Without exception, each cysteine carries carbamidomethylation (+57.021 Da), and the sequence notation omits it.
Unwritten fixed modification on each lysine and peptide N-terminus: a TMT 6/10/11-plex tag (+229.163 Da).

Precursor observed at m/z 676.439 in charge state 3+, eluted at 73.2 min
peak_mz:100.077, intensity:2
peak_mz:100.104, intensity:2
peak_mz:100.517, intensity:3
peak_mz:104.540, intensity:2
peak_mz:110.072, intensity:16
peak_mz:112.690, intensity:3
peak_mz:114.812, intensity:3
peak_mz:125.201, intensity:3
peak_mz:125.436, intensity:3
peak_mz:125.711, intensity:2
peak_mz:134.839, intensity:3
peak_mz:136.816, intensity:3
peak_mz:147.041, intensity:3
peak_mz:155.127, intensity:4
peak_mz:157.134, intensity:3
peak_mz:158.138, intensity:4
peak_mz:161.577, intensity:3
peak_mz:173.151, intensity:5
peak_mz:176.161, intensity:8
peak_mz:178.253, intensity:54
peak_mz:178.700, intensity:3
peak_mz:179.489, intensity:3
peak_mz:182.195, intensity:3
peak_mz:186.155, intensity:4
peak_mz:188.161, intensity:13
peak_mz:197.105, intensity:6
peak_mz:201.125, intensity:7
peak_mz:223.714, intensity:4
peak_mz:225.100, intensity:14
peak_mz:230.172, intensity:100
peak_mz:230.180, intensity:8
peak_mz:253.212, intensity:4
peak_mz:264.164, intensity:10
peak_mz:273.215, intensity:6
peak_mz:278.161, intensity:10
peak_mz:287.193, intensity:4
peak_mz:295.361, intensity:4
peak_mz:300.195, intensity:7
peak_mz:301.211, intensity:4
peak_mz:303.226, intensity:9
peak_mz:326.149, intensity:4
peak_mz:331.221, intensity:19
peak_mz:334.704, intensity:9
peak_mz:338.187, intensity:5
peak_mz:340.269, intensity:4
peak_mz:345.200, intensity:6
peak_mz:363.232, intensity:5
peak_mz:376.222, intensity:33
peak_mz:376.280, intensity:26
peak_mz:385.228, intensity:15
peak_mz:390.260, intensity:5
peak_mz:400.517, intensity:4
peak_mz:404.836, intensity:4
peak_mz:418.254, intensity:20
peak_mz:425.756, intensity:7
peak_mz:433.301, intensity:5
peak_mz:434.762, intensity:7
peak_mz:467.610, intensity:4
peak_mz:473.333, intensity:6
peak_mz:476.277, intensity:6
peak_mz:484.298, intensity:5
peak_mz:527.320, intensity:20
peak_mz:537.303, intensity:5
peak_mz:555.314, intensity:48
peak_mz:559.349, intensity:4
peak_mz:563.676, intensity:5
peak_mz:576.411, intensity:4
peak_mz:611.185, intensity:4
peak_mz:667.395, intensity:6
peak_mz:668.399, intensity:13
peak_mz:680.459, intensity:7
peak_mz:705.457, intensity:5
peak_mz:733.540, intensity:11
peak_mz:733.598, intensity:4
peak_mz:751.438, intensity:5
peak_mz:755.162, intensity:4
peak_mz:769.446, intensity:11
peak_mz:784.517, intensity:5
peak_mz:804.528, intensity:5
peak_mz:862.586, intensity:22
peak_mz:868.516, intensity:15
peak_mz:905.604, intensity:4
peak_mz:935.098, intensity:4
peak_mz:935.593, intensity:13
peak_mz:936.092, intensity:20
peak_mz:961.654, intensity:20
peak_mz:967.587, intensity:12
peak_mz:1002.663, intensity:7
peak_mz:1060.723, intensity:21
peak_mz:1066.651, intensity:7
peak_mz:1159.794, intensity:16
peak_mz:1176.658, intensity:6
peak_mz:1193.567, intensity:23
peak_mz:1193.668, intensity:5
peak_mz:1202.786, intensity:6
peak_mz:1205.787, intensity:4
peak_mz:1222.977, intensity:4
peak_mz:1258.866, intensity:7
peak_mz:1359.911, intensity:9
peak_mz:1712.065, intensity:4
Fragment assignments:
ion	m/z
imm. H	110.072
SH-CO internal	197.105
TV internal	201.125
SH internal	225.100
whole tag	230.172
b3++	278.161
TVV internal	300.195
a1	303.226
b1	331.221
b4++	334.704
SHI internal	338.187
b5-H2O++	376.222
y1	376.280
b5++	385.228
a2	390.260
b2	418.254
b6-H2O++	425.756
b6++	434.762
b7++	484.298
a3	527.320
b3-H2O	537.303
b3	555.314
b4	668.399
y8++	680.459
y2	733.540
b5-H2O	751.438
b5	769.446
y3	862.586
b6	868.516
y4	961.654
b7	967.587
y5	1060.723
b8	1066.651
y6	1159.794
y7	1258.866
y8	1359.911
Plausible peptides:
  TSHITVVVVEKK | near certain, 99%
Modified residues: only the fixed ones
Molecular formula: C84[13C]12H166N19[15N]3O24
Calculated mass: 2026.2759 Da
Intensity explained: 60%
Cleavages seen: 11 of 11
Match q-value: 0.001
Precursor neutral mass: 2026.295 Da

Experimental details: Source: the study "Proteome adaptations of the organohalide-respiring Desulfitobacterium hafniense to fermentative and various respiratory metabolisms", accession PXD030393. The sample was obtained from Desulfitobacterium hafniense DCB-2. The sample: strain: DCB-2; material: cells; extract: OFF-Gel peptide fraction; fraction: 11. The enzyme used for digestion was trypsin. Acquisition: HCD on Orbitrap Fusion Lumos.